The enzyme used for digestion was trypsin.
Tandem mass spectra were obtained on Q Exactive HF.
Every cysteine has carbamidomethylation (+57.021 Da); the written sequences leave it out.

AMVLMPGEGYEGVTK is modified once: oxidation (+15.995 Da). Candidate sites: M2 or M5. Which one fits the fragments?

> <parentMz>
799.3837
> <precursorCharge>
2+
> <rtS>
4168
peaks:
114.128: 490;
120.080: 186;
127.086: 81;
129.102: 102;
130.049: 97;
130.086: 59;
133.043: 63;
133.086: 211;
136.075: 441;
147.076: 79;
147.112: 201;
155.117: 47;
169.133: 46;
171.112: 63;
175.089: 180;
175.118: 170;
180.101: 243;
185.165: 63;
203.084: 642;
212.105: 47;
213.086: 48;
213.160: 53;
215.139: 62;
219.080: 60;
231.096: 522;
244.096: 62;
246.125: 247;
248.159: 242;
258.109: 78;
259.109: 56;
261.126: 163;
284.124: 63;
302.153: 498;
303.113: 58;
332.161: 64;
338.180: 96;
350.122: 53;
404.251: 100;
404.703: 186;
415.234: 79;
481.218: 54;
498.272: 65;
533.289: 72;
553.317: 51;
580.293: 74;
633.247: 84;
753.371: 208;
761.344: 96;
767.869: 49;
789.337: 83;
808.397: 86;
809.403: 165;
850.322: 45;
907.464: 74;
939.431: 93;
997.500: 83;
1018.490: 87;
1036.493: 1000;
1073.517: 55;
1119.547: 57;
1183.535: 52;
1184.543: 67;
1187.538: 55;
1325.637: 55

M5 is the modified position, so the peptide reads AMVLM[Oxidation]PGEGYEGVTK. A modification at M5 accounts for b2+ at 203.084, b3+ at 302.153 and b4+ at 415.234, whereas one at M2 does not.

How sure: 99%
Interpreted peaks: 129.102 (y1-H2O+), 130.086 (y1-NH3+), 136.075 (imm(Y)), 147.112 (y1+), 175.089 (a2+), 185.165 (internal-VL-CO), 203.084 (b2+), 213.160 (internal-VL), 248.159 (y2+), 261.126 (internal-LM[Oxidation]), 284.124 (internal-PGE), 302.153 (b3+), 404.251 (y4+), 415.234 (b4+), 498.272 (b5-CH4SO+), 533.289 (y5+), 633.247 (internal-PGEGYE), 753.371 (y7+), 939.431 (y9+), 1018.490 (y10-H2O+), 1036.493 (y10+), 1183.535 (y11+), 1184.543 (y11+ isotope), 1187.538 (b12-CH4SO+)